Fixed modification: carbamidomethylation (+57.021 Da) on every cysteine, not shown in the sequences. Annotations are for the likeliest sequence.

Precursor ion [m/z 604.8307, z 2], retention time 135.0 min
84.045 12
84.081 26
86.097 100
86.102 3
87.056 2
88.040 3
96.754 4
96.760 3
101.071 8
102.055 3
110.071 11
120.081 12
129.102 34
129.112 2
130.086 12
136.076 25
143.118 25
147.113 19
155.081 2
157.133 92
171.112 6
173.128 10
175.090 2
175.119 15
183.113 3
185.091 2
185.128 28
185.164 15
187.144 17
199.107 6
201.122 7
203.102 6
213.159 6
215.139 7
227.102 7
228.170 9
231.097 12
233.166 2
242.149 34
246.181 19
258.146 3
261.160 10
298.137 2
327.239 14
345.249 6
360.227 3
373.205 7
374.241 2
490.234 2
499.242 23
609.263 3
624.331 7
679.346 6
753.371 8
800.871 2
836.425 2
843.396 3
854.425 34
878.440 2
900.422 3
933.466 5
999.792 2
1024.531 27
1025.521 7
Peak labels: 86.097 = imm. L/I; 157.133 = a2; 242.149 = b3; 129.102 = y1-H2O; 854.425 = y7; 185.128 = b2; 1024.531 = y9; 84.081 = imm. K-NH3; 136.076 = imm. Y; 143.118 = int. IG-CO; 147.113 = y1; 246.181 = y2; 187.144 = int. IT-CO; 231.097 = int. TE; 84.045 = imm. E-H2O; 130.086 = y1-NH3; 228.170 = y2-H2O; 101.071 = imm. Q; 753.371 = y6; 215.139 = int. IT; 624.331 = y5; 203.102 = int. TE-CO; 171.112 = int. IG; 102.055 = imm. E; 374.241 = y3
Top candidate: AIGITESYQVK
Assignment confidence: high, 99%
PTMs: none
Calculated monoisotopic mass: 1207.6449 Da
Mass error: +1.6 ppm
Matched intensity: 72%
Cleavages seen: 8 of 10
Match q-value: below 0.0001
Order not fixed by the main ion series: A1-I2, S7-Y8

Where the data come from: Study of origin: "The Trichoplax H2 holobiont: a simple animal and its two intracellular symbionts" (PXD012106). Source species: Trichoplax sp. H2. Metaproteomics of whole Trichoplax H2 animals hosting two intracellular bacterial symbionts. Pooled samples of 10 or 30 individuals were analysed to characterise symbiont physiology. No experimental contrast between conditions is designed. Sample conditions: material: whole animals. Cleavage enzyme: trypsin. Mass spectrometer Q Exactive, fragmentation HCD.